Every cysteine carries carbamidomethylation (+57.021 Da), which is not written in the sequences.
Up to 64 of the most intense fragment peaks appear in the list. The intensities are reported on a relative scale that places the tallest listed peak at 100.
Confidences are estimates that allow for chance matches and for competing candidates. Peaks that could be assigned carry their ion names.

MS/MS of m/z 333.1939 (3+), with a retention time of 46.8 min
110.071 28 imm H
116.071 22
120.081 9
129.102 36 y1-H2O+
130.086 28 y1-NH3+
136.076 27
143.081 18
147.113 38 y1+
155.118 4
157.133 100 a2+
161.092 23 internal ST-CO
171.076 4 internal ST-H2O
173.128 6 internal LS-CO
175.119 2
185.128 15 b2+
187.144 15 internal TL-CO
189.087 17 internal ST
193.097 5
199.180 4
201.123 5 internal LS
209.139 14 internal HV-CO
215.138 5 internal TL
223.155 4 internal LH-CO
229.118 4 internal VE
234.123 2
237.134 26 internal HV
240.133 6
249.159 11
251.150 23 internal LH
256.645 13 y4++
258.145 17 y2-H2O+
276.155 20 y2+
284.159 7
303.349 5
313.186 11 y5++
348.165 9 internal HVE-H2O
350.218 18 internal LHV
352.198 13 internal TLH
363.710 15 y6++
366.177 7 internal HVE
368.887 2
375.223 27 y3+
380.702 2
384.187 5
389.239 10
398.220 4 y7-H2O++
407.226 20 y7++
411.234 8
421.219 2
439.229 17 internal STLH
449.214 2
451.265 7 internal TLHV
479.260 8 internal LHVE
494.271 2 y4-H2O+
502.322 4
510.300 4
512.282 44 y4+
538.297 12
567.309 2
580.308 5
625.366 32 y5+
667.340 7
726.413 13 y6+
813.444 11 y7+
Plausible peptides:
  ALSTLHVEK (secure, 99%)
Molecular formula: C44H76N12O14
Theoretical neutral mass: 996.5604 Da
Mass error: -0.5 ppm
Cleavages seen: 7 of 8
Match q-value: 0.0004
Observed mass: 996.560 Da
Order not shown by the fragments: A1-L2

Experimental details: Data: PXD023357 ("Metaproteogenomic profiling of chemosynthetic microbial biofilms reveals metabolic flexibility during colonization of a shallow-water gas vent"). Sample details: organism: microbial mat metagenome (Epsilon- and Gammaproteobacteria); material: filamentous microbial biofilm; setting: shallow-water marine gas vent, about 3 m depth; extract: total protein, Laemmli buffer and urea, in-gel trypsin digest; method: label-free nanoLC-MS/MS, C18, Q Exactive HF, data-dependent acquisition. Proteolytic enzyme: trypsin.